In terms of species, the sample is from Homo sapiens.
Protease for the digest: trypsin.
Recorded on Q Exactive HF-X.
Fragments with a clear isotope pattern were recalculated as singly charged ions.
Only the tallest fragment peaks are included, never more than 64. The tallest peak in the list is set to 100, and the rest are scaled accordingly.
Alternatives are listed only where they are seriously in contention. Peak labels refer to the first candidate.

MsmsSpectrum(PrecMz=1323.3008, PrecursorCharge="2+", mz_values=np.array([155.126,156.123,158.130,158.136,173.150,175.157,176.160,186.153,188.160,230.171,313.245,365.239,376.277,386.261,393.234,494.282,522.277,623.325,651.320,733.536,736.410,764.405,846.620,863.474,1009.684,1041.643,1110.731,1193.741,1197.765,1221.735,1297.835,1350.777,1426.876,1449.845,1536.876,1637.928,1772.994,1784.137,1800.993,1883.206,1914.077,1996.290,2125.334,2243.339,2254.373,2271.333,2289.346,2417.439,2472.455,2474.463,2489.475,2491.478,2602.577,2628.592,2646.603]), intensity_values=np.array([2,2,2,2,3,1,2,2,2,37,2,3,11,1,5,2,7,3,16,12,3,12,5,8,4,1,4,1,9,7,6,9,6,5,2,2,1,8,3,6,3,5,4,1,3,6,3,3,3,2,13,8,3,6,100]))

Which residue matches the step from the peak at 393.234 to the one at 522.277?
With a residue mass of 129.043, glutamate (E) matches the gap of 129.043.

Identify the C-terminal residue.
K, lysine.

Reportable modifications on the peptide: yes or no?
Yes, it has a TMT 6/10/11-plex tag on the N-terminus, a TMT 6/10/11-plex tag on K6, a TMT 6/10/11-plex tag on K13 and a TMT 6/10/11-plex tag on K14.

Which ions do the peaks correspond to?
y1 at 376.277, y2 at 733.536, y3 at 846.620, y4 at 1009.684, y5 at 1110.731, y6 at 1197.765, b1 at 393.234, b2 at 522.277, b3 at 651.320, b4 at 764.405, b5 at 863.474, a1 at 365.239, a2 at 494.282, a3 at 623.325, a4 at 736.410, tag ion at 230.171

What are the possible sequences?
(tmt)-YEEIVK(tmt)EVSTYIK(tmt)K(tmt)
Estimated confidence: firm
Next best: -